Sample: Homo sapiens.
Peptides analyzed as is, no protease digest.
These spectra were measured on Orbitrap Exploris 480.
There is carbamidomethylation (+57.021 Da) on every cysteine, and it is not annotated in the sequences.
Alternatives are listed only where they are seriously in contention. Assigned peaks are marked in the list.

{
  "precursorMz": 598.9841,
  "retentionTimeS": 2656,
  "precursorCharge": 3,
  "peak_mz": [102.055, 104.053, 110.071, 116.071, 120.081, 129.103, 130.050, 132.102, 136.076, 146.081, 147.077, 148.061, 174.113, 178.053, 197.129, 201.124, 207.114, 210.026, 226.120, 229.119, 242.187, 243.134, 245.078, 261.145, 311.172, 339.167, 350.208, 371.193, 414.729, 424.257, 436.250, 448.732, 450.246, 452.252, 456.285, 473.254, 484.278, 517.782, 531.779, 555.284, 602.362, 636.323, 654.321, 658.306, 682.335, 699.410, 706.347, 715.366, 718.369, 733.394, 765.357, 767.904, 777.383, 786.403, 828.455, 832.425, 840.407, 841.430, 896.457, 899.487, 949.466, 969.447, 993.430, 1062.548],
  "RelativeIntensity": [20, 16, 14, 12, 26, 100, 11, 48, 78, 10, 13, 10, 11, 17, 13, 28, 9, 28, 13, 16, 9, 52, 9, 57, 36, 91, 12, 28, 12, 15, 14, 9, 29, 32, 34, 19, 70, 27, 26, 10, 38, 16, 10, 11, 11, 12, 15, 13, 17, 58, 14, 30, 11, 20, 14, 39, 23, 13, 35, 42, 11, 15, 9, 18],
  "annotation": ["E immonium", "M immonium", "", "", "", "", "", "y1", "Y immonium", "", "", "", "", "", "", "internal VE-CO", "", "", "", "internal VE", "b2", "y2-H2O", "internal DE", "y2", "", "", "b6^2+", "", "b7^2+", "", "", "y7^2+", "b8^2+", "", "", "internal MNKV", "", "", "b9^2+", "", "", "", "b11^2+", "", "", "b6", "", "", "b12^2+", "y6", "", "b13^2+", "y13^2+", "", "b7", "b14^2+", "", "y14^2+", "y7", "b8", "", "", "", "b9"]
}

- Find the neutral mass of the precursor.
  That works out to 1793.930 Da: (m/z − 1.00728) × 3.

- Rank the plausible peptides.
  IKKDVDEAYMNKVEL, probability 99%

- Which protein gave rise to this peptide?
  Keratin, type II cytoskeletal 8 (KRT8, P05787), residues 196 to 210.